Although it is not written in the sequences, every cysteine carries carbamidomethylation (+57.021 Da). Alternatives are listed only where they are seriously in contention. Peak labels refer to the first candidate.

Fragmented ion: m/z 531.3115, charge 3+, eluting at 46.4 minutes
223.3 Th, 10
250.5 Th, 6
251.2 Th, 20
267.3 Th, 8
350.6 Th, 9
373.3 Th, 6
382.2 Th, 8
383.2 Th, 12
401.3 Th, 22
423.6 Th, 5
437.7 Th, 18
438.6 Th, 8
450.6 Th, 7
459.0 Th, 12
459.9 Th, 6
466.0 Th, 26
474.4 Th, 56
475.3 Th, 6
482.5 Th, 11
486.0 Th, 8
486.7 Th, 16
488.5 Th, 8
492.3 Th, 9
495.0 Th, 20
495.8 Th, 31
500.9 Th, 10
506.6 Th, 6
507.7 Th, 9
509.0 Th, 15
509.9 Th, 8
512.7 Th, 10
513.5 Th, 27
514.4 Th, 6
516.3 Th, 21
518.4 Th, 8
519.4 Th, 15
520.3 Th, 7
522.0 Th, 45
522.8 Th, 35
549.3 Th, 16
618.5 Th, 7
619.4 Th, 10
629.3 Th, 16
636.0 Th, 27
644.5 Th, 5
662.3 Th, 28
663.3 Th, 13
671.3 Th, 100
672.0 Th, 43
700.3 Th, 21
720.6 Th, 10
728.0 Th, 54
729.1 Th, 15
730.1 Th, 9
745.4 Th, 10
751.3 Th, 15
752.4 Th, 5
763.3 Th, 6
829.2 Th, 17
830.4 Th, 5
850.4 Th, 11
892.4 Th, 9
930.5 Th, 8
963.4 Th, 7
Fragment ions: 267.3 y2 +NK(+6), 401.3 y3 +K(+6), 516.3 y4 +D, 629.3 y5 +I, 700.3 y6 +A, 930.5 y8 +TE, 466.0 y8^2, 522.0 y9^2 +L, 636.0 y12^2 +GLG, 671.3 y13^2 +A, 728.0 y14^2 +L, 251.2 b2 +HL, 492.3 b5 +AGL, 549.3 b6 +G, 662.3 b7 +L, 763.3 b8 +T, 382.2 b8^2, 892.4 b9 +E, 963.4 b10 +A, 482.5 b10^2, 720.6 b14^2, 383.2 y3-18, 745.4 b8-18, 373.3 b8-18^2, 437.7 b9-18^2
Rank 1: HLAGLGLTEAIDK(+6)NK(+6)
Est. probability: 0.99
Modifications: a heavy SILAC label on K13 and a heavy SILAC label on K15
Chemical formula: C57[13C]12H118N20O22
Backbone bonds with an ion: 13 of 14
Organism: Mus musculus
Measured neutral mass: 1590.913 Da
Residues the ladder does not order: G4-L5

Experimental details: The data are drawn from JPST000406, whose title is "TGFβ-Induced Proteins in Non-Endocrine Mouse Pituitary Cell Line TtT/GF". Organism(s): Mus musculus. Sample conditions: strain: TtT/GF; material: cultured cells; silac mix: vehicle (light) and TGFβ (heavy); fraction: fraction 12. Digestion: trypsin. Instrument = LTQ Orbitrap. MS2 resolution: low (0.5 m/z tolerance).